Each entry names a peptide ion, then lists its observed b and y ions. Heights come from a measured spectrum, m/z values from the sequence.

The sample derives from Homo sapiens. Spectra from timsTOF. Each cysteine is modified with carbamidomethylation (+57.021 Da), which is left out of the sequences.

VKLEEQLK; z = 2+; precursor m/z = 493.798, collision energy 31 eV
228.171 12 b2
260.197 28 y2
341.255 14 b3
388.255 5 y3
470.297 18 b4
517.298 17 y4
599.340 18 b5
646.341 23 y5
727.398 11 b6
759.425 100 y6
840.483 11 b7
887.520 28 y7

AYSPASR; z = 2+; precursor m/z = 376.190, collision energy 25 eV
262.151 42 y2
333.188 100 y3
419.193 56 b4
430.241 66 y4
490.230 61 b5
517.273 74 y5
680.336 49 y6

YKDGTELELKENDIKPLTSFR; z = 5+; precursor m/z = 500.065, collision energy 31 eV
360.706 73 y6²⁺
409.219 39 y3
424.753 100 y7²⁺
510.267 52 y4
565.262 17 b5
623.351 36 y5
653.830 67 b11²⁺
720.404 29 y6
724.399 32 y12²⁺
807.388 35 b7
848.499 42 y7

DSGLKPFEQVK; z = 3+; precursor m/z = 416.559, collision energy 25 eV
252.145 80 y4²⁺
374.240 22 y3
438.253 92 y7²⁺
494.795 100 y8²⁺
503.282 40 y4
523.306 60 y9²⁺
566.822 92 y10²⁺
650.351 87 y5
745.388 41 b7
747.404 60 y6
875.499 35 y7
988.583 25 y8

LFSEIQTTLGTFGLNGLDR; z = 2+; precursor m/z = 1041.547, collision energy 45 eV
261.160 36 b2
460.251 51 y4
477.234 69 b4
574.294 74 y5
590.318 31 b5
687.378 100 y6
718.377 40 b6
744.400 44 y7
819.425 26 b7
891.468 39 y8
920.472 23 b8
992.516 39 y9
1033.556 54 b9
1049.537 36 y10
1090.578 20 b10
1162.621 45 y11
1263.669 36 y12
1338.694 34 b12
1492.775 28 y14
1508.800 20 b14

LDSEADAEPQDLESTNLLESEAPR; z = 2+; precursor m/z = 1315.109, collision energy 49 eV
272.172 85 y2
343.209 59 y3
516.230 100 b5
559.283 58 y5
631.257 39 b6
688.326 67 y6
702.294 65 b7
801.410 86 y7
831.337 68 b8
1028.537 39 y9
1413.602 50 b13
1458.743 68 y13

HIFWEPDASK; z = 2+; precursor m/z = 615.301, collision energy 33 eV
234.145 43 y2
251.150 34 b2
305.182 100 y3
398.219 72 b3
517.262 17 y5
584.298 66 b4
646.304 49 y6
713.341 64 b5
832.384 40 y7
925.420 34 b7
979.452 88 y8
996.457 44 b8
1083.489 41 b9
1092.536 40 y9